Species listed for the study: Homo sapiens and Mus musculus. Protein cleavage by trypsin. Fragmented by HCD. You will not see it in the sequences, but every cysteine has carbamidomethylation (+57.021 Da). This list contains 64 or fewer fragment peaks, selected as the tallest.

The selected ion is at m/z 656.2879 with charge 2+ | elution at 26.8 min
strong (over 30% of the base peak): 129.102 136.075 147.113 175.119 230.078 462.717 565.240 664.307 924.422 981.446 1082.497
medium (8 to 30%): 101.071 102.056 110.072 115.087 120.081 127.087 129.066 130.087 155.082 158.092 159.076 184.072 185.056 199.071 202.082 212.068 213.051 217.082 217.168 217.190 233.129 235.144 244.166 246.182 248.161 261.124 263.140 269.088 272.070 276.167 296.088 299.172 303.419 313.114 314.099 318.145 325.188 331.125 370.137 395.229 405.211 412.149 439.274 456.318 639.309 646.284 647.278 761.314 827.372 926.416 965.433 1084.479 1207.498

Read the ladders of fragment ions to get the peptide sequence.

Since the precursor at m/z 656.2879 has charge 2+, its neutral mass is 1310.561 Da.

We read the y series from the C-terminus, starting from water plus a proton (19.018):
y1 175.119: +156.101 = R
y2 276.167: +101.048 = T
y3 405.211: +129.044 = E
y4 565.240: +160.029 = C(+57.02)
y5 664.307: +99.067 = V
y6 827.372: +163.065 = Y
y7 924.422: +97.050 = P
y8 981.446: +57.024 = G
y9 1082.497: +101.051 = T
How far from the last y ion to MH+? 229.07 = possibly D + N (order not shown)

b ions in order from the N-terminus, measured from a proton (1.007):
b2 230.078: +229.071 = possibly D + N (order not shown)
b3 331.125: +101.047 = T

That gives <229.071>TGPYVCETR; these steps do not settle the rest.

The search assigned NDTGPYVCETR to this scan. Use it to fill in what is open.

The gap of 229.071 is ND, calculated 229.070.
Total: 1310.556 Da calculated, 1310.561 Da from the precursor.

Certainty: confident
Peaks accounted for: 981.446 [y8] | 924.422 [y7] | 230.078 [b2] | 565.240 [y4] | 1082.497 [y9] | 664.307 [y5] | 175.119 [y1] | 462.717 [y7^2] | 136.075 [Y immonium] | 202.082 [a2] | 276.167 [y2] | 827.372 [y6] | 233.129 [int PY-CO] | 261.124 [int PY] | 213.051 [b2-NH3] | 647.278 [precursor-H2O^2] | 263.140 [int YV] | 314.099 [b3-NH3] | 127.087 [int GP-CO] | 331.125 [b3] | 235.144 [int YV-CO] | 155.082 [int GP] | 102.056 [E immonium] | 159.076 [int TG] | 313.114 [b3-H2O] | 405.211 [y3] | 370.137 [b4-H2O] | 212.068 [b2-H2O] | 158.092 [y1-NH3] | 199.071 [int DT-H2O] | 217.082 [int DT] | 318.145 [int GPY]